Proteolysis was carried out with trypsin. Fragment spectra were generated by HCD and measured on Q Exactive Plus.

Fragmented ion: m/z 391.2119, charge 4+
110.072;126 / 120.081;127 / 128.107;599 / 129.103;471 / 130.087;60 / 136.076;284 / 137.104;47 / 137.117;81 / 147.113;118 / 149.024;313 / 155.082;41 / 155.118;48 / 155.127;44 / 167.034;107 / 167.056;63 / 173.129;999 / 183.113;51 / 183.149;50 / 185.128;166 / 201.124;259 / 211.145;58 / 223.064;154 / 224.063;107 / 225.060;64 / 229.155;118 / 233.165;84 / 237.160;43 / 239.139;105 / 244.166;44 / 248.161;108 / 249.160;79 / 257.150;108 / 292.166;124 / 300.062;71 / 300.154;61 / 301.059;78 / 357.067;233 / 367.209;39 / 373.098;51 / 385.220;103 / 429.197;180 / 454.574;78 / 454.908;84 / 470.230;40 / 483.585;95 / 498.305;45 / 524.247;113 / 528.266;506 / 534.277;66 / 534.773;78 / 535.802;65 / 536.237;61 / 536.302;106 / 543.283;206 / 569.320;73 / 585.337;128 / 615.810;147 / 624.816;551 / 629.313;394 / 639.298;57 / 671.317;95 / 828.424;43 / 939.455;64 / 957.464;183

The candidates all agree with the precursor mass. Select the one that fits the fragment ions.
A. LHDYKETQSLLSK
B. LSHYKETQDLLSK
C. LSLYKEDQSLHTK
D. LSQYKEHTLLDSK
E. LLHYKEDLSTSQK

Choice C, LSLYKEDQSLHTK. Matches (b and y ions) = 2 for A, 4 for B, 12 for C, 5 for D and 2 for E.

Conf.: 99%
Fragment assignments: 110.072 = Imm-H, 129.103 = y1-H2O, 130.087 = y1-NH3, 136.076 = Imm-Y, 147.113 = y1, 173.129 = a2, 183.113 = b2-H2O, 201.124 = b2, 248.161 = y2, 292.166 = int YK, 367.209 = y3-H2O, 385.220 = y3, 454.574 = y11+++, 454.908 = y11+++ iso1, 470.230 = y8-H2O++, 483.585 = y12+++, 498.305 = y4, 534.277 = y9-H2O++, 534.773 = y9-NH3++, 536.237 = int YKED, 543.283 = y9++, 585.337 = y5, 615.810 = y10-H2O++, 624.816 = y10++, 828.424 = y7, 939.455 = y8-H2O, 957.464 = y8